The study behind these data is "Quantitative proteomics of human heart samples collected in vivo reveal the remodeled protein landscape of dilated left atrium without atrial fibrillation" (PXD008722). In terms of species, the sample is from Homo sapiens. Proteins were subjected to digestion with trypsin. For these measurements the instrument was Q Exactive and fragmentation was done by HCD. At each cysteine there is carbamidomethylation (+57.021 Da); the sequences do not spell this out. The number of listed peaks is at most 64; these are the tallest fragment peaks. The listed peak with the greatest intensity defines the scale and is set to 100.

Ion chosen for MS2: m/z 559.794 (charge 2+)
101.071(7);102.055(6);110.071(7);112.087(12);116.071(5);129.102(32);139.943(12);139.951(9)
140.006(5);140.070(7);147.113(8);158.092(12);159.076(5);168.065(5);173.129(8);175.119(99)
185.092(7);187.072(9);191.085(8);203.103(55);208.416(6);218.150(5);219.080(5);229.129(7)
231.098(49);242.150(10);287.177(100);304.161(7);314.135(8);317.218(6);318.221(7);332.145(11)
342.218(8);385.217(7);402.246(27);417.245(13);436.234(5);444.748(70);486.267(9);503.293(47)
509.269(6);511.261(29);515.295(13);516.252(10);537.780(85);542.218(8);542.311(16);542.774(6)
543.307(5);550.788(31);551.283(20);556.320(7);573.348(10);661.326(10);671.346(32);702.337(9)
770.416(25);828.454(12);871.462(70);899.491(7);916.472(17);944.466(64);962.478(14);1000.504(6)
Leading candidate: TETVDRLER
Match confidence: 99%
Could also be: none found
Modifications: none | Molecular formula: C45H79N15O18 | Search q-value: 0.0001 | Source protein: Myosin-14 (MYH14, Q7Z406) | Residues: 1429-1437 | Organism: Homo sapiens | Precursor neutral mass: 1117.573 Da | Stretches of unproven order: V4-D5
Peak assignments: imm(E) (102.055); imm(R-17) (112.087); y1-17 (158.092); y1 (175.119); a2 (203.103); b2 (231.098); y4(2+) (287.177); y2 (304.161); b3-18 (314.135); b3 (332.145); y6-18(2+) (385.217); y3 (417.245); y7-17(2+) (436.234); y7(2+) (444.748); y8(2+) (509.269); prec-18(2+) (550.788); prec-17(2+) (551.283); y4-17 (556.320); y4 (573.348); y5-17 (671.346); b6 (702.337); y6-17 (770.416); y7-17 (871.462); a8 (916.472); b8 (944.466); y8-17 (1000.504)